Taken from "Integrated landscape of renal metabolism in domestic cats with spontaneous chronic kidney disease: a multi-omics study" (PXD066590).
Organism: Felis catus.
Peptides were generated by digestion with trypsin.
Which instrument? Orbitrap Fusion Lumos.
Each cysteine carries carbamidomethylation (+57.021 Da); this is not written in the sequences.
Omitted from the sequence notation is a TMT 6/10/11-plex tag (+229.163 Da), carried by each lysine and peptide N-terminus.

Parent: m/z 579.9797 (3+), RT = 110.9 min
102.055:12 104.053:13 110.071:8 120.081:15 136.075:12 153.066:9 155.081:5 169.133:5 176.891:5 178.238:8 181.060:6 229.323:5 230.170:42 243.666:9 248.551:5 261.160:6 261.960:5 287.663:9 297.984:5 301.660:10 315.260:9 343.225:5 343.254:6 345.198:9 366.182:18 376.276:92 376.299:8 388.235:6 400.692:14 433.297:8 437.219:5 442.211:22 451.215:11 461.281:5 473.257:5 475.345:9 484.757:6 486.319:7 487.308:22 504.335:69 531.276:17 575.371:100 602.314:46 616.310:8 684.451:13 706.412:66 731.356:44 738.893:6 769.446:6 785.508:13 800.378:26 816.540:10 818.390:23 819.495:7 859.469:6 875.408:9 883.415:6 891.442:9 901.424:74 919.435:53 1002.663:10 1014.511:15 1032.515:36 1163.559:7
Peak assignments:
| m/z | ion |
|---|---|
| 102.06 | imm. E |
| 104.05 | imm. M |
| 230.17 | cleaved tag |
| 345.20 | b1 |
| 376.28 | y1 |
| 487.31 | y2-NH3 |
| 504.34 | y2 |
| 531.28 | b2 |
| 575.37 | y3 |
| 602.31 | b3 |
| 706.41 | y4 |
| 731.36 | b4 |
| 800.38 | b5-H2O |
| 818.39 | b5 |
| 819.50 | y5 |
| 891.44 | a6 |
| 901.42 | b6-H2O |
| 919.44 | b6 |
| 1014.51 | b7-H2O |
| 1032.52 | b7 |
| 1163.56 | b8 |
Potential peptides:
1) DWAESTLMAQK (confident)
Modifications: only the fixed ones; Formula: C71[13C]8H126N16[15N]2O23S; Monoisotopic mass: 1736.9173 Da; Precursor error: -0.0 ppm; Bonds covered: 10 of 10; Residues whose order the peaks leave open: none